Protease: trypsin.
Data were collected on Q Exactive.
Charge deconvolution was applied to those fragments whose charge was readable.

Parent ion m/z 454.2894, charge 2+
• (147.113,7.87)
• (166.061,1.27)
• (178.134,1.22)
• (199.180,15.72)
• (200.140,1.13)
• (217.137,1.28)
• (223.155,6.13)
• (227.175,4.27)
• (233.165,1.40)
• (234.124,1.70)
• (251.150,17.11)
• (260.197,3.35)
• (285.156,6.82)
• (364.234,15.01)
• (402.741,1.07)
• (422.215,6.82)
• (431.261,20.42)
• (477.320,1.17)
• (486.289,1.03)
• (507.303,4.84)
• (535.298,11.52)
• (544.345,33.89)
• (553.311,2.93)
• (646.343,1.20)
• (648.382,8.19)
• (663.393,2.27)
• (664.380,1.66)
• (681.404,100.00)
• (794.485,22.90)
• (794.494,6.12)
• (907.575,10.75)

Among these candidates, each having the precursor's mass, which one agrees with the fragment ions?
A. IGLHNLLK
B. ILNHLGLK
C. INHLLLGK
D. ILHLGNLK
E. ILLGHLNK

Chosen: D (ILHLGNLK).

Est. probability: 0.99
Ions assigned: 147.113 is y1; 199.180 is a2; 223.155 is internal-LH-CO; 227.175 is b2; 251.150 is internal-LH; 260.197 is y2; 285.156 is internal-LGN; 364.234 is b3; 422.215 is internal-HLGN; 431.261 is y4; 477.320 is b4; 544.345 is y5; 648.382 is b6; 664.380 is y6-NH3; 681.404 is y6; 794.485 is y7; 907.575 is precursor